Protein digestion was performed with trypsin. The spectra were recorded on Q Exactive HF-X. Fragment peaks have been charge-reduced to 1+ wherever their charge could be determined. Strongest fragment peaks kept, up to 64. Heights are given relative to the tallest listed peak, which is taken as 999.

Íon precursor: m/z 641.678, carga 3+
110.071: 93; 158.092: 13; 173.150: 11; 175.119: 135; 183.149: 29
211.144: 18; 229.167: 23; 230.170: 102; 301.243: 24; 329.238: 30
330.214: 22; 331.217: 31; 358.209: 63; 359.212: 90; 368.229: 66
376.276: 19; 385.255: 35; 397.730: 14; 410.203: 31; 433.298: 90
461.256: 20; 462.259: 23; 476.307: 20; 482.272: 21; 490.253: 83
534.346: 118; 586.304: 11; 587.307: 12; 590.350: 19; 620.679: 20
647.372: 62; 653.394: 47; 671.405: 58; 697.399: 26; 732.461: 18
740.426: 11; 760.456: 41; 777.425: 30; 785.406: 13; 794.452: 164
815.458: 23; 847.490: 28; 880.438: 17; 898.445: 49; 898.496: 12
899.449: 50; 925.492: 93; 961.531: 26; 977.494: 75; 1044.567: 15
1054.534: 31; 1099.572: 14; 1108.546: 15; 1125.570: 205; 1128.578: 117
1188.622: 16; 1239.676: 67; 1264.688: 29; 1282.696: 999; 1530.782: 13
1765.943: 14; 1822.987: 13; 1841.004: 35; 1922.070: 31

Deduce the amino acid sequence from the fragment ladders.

The precursor at m/z 641.678 with charge 3+ has a neutral mass of 1922.012 Da.

y fragments, read from the C-terminus, starting with one water and one proton (19.018):
y1 376.276: +357.258 = K(+229.16)
y2 433.298: +57.022 = G
y3 534.346: +101.048 = T
y4 671.405: +137.059 = H
y6 815.458: +144.053 = possibly G + S (order not shown)
Delta mass, final y ion to intact peptide (MH+): 1107.56 = unidentified residues

b ladder, starting at 1.007 for a proton, read from the N-terminus:
b1 329.238: +328.231 = V with the terminal +229.16
b2 476.307: +147.069 = F
b3 590.350: +114.043 = N
b4 647.372: +57.022 = G
b5 760.456: +113.084 = L/I
b6 847.490: +87.034 = S
b7 961.531: +114.041 = N

Between the cleavages of b 961.531 and y 815.458, by the precursor mass: 147.04 = M(+15.99)

So far the sequence reads [TMT6plex]-VFNGLSNM[Oxidation]<144.053>HTGK[TMT6plex], with masses in place of the unread parts. Any L could be I.

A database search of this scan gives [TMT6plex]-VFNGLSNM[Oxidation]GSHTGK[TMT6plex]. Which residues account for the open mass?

144.053 Da is GS, whose residues add up to 144.053.
Total: 1922.009 Da calculated, 1922.012 Da from the precursor.

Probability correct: 0.99
Ion assignments: y1 = 376.276, y2 = 433.298, y3 = 534.346, y4 = 671.405, y6 = 815.458, b1 = 329.238, b2 = 476.307, b3 = 590.350, b4 = 647.372, b5 = 760.456, b6 = 847.490, b7 = 961.531, y4-H2O = 653.394, y5-H2O = 740.426, y7-CH4SO = 898.496, y9-CH4SO = 1099.572, y13-CH4SO = 1530.782, b8-CH4SO = 1044.567, b10-CH4SO = 1188.622, a1 = 301.243, a5 = 732.461, imm. H = 110.071, cleaved tag = 230.170